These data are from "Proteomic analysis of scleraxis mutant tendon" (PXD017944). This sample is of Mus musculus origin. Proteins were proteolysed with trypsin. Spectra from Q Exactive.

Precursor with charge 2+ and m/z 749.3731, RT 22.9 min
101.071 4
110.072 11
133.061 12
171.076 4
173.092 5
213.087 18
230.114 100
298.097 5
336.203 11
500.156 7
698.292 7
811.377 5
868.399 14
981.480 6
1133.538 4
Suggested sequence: VVHC[Carbamidomethyl]SDLGLTSVPN (very strong)
PTMs: carbamidomethylation on C4
Molecular formula: C63H104N18O22S
Calculated mass: 1496.7293 Da
Share of listed intensity explained: 92%
Cleavages seen: 7 of 13
From protein: Asporin (Aspn, Q99MQ4)
Residues: 78-91
Peptide ends: one end was not made by the enzyme
Peak identities:
101.071 4 none
110.072 11 Imm-H
133.061 12 y1
171.076 4 none
173.092 5 none
213.087 18 y2-NH3
230.114 100 y2
298.097 5 HC[Carbamidomethyl] internal
336.203 11 b3
500.156 7 HC[Carbamidomethyl]SD internal
698.292 7 b6
811.377 5 b7
868.399 14 b8
981.480 6 b9
1133.538 4 none